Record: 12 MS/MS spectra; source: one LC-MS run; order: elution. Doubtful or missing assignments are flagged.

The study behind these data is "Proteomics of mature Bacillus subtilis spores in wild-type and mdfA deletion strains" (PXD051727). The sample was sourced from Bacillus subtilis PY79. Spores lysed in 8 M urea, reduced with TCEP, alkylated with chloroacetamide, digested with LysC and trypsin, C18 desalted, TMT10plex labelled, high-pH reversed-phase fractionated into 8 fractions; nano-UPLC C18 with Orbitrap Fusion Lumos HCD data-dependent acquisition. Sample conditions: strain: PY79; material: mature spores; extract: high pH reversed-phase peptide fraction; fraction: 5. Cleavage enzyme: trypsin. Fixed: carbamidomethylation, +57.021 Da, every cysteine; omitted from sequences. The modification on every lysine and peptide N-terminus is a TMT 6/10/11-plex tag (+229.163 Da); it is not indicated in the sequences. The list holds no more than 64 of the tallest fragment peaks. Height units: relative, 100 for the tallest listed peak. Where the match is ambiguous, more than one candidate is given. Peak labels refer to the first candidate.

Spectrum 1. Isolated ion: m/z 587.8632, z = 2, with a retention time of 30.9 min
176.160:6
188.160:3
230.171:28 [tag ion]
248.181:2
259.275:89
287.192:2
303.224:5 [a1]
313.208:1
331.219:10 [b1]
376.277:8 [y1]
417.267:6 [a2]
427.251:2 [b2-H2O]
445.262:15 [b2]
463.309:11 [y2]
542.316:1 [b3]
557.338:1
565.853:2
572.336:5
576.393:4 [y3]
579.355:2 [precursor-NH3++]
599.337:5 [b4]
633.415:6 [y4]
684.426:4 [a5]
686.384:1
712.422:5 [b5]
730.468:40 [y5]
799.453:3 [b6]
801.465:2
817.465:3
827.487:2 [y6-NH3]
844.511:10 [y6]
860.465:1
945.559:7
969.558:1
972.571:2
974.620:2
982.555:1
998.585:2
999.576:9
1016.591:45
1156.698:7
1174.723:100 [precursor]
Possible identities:
#1 TNPGLSK [near certain, 99%]

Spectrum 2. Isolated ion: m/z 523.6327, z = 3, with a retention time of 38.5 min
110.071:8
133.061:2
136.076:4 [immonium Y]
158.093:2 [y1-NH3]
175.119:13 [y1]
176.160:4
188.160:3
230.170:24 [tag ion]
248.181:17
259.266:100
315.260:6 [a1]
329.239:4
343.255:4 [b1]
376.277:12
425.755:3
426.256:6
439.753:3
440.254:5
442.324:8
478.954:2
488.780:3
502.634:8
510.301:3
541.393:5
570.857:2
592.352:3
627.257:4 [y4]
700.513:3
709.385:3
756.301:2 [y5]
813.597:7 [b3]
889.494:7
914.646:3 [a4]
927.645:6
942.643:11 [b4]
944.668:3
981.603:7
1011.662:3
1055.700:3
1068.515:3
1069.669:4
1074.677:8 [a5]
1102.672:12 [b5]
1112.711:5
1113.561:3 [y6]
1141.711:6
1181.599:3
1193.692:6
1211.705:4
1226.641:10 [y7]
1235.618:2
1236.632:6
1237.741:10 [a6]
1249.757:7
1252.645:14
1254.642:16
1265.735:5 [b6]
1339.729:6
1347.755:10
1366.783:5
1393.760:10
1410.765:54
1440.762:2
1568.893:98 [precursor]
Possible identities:
#1 IIKECYER [very likely, 90%]

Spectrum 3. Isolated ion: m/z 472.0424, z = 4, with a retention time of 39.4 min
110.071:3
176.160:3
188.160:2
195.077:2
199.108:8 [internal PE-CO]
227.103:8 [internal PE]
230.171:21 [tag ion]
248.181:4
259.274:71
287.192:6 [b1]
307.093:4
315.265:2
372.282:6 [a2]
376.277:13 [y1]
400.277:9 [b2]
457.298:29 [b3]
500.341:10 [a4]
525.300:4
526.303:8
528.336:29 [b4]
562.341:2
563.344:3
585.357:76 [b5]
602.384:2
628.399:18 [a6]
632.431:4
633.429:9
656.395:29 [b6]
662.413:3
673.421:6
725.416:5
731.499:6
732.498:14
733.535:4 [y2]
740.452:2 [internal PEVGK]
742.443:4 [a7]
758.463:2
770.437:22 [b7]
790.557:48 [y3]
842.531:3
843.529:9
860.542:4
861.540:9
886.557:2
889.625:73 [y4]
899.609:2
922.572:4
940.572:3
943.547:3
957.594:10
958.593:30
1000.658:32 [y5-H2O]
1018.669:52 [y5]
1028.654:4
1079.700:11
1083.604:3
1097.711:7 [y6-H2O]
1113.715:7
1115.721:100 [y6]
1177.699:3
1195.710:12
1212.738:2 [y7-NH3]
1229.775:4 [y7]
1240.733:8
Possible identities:
#1 GLGAGANPEVGKK [near certain, 99%]

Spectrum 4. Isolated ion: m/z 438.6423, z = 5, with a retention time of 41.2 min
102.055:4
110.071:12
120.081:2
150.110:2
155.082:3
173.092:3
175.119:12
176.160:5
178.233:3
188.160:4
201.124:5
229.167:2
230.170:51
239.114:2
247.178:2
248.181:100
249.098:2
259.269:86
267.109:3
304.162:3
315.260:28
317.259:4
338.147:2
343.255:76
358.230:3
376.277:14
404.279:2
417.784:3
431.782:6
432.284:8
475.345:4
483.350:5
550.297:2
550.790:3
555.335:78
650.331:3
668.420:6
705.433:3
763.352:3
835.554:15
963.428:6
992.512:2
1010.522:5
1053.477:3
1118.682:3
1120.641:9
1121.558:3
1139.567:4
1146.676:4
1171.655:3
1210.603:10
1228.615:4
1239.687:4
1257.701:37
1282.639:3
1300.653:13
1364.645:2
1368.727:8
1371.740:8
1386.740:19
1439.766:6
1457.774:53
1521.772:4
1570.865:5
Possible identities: no confident match

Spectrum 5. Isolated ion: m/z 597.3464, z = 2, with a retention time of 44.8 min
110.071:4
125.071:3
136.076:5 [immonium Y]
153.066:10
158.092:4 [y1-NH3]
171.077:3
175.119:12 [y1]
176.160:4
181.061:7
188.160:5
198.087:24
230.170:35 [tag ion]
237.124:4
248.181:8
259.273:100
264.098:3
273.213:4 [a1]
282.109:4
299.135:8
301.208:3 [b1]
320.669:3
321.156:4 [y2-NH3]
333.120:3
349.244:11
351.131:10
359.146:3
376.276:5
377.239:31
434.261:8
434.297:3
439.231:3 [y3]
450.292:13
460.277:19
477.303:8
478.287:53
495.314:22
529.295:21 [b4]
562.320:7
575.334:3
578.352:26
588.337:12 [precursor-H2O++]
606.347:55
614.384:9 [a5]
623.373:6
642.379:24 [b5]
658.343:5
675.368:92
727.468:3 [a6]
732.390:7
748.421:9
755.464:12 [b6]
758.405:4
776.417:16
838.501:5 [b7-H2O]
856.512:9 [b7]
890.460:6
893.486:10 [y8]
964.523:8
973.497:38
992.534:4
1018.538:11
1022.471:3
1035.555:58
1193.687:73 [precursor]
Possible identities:
#1 AGGNLLTYR [very likely, 90%]

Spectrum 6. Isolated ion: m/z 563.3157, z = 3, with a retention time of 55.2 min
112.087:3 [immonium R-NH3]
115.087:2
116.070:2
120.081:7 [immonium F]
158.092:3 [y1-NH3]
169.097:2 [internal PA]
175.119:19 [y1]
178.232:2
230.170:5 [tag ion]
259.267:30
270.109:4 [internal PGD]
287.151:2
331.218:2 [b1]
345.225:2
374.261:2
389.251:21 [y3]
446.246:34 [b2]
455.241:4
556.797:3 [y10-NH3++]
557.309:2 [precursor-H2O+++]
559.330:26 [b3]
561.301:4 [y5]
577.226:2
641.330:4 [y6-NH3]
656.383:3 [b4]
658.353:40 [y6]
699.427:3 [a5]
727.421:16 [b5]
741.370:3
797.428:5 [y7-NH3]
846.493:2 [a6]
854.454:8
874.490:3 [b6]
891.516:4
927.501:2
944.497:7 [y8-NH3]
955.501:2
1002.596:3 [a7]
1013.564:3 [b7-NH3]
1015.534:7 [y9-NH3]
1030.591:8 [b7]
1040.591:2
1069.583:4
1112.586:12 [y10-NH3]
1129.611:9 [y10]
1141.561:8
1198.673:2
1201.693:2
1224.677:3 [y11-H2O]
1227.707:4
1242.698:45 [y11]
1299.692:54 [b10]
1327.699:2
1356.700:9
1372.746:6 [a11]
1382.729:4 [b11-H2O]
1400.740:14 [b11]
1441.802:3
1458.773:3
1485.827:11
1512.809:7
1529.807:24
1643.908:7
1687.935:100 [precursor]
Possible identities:
#1 TDLPAFRPGDTLR [near certain, 99%]

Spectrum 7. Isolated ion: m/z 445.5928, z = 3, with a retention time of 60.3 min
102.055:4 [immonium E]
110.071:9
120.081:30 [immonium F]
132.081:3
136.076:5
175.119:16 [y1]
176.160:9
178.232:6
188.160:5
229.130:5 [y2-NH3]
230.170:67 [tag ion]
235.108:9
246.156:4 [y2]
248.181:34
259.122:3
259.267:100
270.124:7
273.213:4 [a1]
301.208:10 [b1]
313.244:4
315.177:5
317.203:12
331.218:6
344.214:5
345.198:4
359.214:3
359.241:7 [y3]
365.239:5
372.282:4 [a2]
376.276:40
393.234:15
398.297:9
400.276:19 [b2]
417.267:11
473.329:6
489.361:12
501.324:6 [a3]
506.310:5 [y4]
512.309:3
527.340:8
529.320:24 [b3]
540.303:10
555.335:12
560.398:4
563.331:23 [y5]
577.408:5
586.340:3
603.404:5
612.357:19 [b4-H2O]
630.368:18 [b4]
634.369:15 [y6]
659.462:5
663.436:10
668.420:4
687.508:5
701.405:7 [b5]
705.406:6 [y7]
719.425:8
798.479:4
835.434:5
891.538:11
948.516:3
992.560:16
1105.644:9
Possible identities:
#1 AVETAAGFLAR [near certain, 99%]

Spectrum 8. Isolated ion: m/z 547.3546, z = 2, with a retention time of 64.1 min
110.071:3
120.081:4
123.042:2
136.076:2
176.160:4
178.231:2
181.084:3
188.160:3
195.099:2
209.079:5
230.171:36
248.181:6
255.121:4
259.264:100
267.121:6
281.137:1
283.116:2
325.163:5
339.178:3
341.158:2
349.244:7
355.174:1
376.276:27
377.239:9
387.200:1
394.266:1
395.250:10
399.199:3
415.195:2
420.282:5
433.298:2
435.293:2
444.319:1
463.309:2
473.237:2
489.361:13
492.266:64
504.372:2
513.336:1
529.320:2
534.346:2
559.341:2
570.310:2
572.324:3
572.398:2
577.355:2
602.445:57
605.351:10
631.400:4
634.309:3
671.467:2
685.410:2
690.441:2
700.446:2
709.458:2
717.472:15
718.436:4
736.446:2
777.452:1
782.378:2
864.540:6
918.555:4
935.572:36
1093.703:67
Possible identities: no peptide assigned

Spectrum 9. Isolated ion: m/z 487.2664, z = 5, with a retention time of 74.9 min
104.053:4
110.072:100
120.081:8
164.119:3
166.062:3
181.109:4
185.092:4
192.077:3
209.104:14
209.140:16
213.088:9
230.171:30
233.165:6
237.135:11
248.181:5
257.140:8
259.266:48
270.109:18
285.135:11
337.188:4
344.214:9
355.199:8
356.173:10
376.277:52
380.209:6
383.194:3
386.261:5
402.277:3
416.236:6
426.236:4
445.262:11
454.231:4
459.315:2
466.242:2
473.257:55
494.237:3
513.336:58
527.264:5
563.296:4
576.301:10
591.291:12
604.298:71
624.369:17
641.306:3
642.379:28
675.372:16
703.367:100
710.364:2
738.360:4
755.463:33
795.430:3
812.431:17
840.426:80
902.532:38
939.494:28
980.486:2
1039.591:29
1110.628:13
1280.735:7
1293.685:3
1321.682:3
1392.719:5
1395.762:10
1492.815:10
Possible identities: unassigned

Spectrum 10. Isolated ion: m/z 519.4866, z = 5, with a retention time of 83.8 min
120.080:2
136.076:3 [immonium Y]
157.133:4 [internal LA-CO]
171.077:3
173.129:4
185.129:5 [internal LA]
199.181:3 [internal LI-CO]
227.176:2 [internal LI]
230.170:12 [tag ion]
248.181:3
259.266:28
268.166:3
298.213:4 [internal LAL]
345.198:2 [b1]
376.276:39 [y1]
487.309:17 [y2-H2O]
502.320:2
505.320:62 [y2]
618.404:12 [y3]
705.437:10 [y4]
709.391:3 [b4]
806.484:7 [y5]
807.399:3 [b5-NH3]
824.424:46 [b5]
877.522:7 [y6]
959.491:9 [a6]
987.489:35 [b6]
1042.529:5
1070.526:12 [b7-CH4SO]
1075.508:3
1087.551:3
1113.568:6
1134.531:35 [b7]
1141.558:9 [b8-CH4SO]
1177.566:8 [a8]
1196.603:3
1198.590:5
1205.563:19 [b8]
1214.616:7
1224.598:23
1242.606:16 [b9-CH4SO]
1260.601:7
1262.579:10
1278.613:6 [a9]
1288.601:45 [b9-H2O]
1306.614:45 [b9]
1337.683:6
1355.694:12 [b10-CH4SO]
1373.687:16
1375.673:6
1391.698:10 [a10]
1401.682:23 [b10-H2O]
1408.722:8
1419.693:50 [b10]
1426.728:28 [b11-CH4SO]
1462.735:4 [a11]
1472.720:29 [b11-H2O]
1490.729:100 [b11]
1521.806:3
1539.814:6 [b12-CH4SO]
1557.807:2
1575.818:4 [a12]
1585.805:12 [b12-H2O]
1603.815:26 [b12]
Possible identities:
#1 DRHADYM[Oxidation]ATLALIATSIEK [near certain, 99%]

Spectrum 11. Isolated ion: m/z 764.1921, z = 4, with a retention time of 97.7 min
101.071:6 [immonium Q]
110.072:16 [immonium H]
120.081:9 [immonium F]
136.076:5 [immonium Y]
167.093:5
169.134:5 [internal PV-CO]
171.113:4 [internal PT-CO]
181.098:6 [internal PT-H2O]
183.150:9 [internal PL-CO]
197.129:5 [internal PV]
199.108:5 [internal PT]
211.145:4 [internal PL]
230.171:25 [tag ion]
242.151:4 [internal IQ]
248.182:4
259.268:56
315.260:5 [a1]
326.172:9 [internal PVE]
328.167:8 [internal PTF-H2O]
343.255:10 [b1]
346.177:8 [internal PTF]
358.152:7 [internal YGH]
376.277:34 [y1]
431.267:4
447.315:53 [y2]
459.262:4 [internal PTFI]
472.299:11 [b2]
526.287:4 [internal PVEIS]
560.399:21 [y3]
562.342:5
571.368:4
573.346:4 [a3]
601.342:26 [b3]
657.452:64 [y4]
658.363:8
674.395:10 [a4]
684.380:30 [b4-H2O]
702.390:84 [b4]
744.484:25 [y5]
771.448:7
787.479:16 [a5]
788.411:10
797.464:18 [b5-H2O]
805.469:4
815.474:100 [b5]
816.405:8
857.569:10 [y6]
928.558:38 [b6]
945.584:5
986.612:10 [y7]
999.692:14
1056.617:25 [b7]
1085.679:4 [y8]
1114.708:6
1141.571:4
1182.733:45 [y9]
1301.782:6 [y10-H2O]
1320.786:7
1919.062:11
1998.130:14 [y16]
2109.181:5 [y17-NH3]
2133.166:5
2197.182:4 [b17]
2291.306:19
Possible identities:
#1 IEETLIQPTFIYGHPVEISPLAK [near certain, 99%]

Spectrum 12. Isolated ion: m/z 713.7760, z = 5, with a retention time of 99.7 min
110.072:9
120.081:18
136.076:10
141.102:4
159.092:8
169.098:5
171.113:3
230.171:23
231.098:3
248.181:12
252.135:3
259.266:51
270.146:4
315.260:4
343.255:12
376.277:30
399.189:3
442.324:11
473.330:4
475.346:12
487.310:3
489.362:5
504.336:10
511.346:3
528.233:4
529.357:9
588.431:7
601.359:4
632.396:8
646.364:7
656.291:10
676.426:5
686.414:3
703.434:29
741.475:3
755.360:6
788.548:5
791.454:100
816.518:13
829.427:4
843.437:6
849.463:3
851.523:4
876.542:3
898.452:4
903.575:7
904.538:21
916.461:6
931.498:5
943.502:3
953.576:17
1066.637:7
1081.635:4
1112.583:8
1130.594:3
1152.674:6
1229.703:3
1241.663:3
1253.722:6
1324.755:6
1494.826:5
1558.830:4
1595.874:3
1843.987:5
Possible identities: no reliable match